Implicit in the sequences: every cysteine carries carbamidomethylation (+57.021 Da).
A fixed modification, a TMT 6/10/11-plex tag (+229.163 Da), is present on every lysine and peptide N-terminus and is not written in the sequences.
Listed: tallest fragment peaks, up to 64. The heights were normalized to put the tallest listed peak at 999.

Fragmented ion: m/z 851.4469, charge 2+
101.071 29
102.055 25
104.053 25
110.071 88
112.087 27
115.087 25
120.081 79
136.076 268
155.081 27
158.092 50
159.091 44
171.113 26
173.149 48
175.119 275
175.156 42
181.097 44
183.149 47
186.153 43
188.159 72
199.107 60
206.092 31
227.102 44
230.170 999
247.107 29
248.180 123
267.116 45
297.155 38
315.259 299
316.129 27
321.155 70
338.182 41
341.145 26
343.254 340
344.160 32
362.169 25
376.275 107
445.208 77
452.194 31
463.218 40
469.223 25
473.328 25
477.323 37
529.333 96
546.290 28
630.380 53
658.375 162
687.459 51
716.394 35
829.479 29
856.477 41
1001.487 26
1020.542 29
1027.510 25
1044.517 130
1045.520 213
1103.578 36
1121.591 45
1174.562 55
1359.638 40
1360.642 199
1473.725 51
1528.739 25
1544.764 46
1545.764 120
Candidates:
1. IWEPTYTIMYR (very high, 99%)
Modifications: only the fixed ones; Formula: C78[13C]4H121N16[15N]O20S; Calculated mass: 1700.8799 Da; Mass error: -0.4 ppm; Explained intensity: 58%; Bond coverage: 7 of 10; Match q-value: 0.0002; Order not fixed by the main ion series: P4-T5, Y6-I8
Annotated peaks: intact tag (230.170) | b1+ (343.254) | a1+ (315.259) | y1+ (175.119) | imm Y (136.076) | b3+ (658.375) | y8+ (1044.517) | b2+ (529.333) | y2-NH3+ (321.155) | a3+ (630.380) | y1-NH3+ (158.092) | imm W (159.091) | b5+ (856.477) | y2+ (338.182) | y10+ (1359.638) | internal-PTYT (463.218) | internal-PTY-H2O (344.160) | y3-NH3+ (452.194) | imm R-NH3 (112.087) | imm M (104.053) | imm E (102.055) | internal-PTY (362.169) | y3+ (469.223)

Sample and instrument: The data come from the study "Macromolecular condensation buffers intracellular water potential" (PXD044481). The sample is from Mus musculus. Recorded for this sample: material: primary lung fibroblasts; tmt channels: control, hypoosmotic, hyperosmotic, low temperature, high temperature (duplicates) mixed in one run. The digesting enzyme was trypsin. Spectra were acquired by HCD fragmentation; the instrument was Q Exactive.